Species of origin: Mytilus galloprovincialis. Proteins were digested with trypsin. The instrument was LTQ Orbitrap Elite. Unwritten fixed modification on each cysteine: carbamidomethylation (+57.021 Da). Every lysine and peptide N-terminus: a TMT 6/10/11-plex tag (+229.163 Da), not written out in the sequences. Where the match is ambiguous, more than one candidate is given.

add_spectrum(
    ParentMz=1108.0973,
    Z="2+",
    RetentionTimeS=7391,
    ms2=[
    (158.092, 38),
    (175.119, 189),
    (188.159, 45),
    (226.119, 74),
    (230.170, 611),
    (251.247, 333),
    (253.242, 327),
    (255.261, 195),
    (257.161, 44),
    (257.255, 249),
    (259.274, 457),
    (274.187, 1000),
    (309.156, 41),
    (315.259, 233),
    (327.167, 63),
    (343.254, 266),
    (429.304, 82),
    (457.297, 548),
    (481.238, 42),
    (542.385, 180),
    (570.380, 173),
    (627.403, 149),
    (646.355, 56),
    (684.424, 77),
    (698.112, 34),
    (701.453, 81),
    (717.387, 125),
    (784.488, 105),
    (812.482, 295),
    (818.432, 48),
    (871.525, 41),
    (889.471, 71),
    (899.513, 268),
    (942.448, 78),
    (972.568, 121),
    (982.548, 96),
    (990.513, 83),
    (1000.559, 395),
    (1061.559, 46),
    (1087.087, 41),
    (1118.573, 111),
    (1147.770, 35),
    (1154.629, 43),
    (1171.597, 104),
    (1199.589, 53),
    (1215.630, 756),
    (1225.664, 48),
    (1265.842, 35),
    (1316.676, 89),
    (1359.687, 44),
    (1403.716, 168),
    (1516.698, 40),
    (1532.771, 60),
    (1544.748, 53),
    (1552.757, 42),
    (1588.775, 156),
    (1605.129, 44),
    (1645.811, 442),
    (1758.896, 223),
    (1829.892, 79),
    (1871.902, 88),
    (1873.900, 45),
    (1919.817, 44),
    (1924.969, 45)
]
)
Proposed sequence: LNLGGQSTPGATATATVGDVR
Conf.: secure, 99%
Molecular formula: C90[13C]4H160N27[15N]O33; Theoretical neutral mass: 2214.1807 Da; Precursor error: -0.3 ppm; Protein: Fibrillin 1 (MGAL_10B036187, A0A8B6GUZ8); Residues: 127-147; Precursor neutral mass: 2214.180 Da; Stretches of unproven order: T16-D19
Annotation: 274.187 [y2] | 1215.630 [y13] | 230.170 [tag ion] | 457.297 [b2] | 1645.811 [y18] | 1000.559 [b8] | 812.482 [b6] | 899.513 [b7] | 343.254 [b1] | 315.259 [a1] | 1758.896 [y19] | 175.119 [y1] | 542.385 [a3] | 570.380 [b3] | 1403.716 [y15] | 1588.775 [y17] | 627.403 [b4] | 717.387 [y7] | 972.568 [a8] | 1118.573 [y12] | 784.488 [a6] | 982.548 [b8-H2O] | 1316.676 [y14] | 990.513 [y10] | 429.304 [a2] | 684.424 [b5] | 226.119 [int PGA] | 889.471 [y9] | 327.167 [int TPGA] | 646.355 [y6] | 1225.664 [b11] | 818.432 [y8] | 1061.559 [y11] | 1924.969 [b19-NH3] | 257.161 [y2-NH3] | 1154.629 [b10] | 158.092 [y1-NH3]